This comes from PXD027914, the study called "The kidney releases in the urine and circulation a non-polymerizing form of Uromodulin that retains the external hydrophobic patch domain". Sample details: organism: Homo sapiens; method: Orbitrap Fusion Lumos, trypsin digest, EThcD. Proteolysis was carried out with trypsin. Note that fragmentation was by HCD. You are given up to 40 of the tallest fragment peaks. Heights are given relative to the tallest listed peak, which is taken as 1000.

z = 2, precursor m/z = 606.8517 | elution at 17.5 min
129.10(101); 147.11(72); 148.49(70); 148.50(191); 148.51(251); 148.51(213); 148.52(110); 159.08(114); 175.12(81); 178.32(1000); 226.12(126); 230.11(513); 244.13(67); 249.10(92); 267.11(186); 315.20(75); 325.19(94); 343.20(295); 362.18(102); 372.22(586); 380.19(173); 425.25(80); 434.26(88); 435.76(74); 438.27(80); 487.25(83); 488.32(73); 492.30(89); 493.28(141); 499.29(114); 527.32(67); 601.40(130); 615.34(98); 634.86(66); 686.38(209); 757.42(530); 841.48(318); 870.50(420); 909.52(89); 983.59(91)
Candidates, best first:
1. SAALLAAKDPQK 0.99
Modifications: none
Molecular formula: C53H93N15O17
Mass error: +1.2 ppm
Cleavages seen: 9 of 11
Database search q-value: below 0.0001
Measured neutral mass: 1211.689 Da
Peak assignments: y1-H2O 129.10, y1 147.11, b2 159.08, internal PQ 226.12, b3 230.11, internal KD 244.13, a4 315.20, b4-H2O 325.19, b4 343.20, y3 372.22, y8^2+ 435.76, b5-H2O 438.27, y4 487.25, y9^2+ 492.30, b6 527.32, y5 615.34, y6 686.38, y7 757.42, b9 841.48, y8 870.50, y9 983.59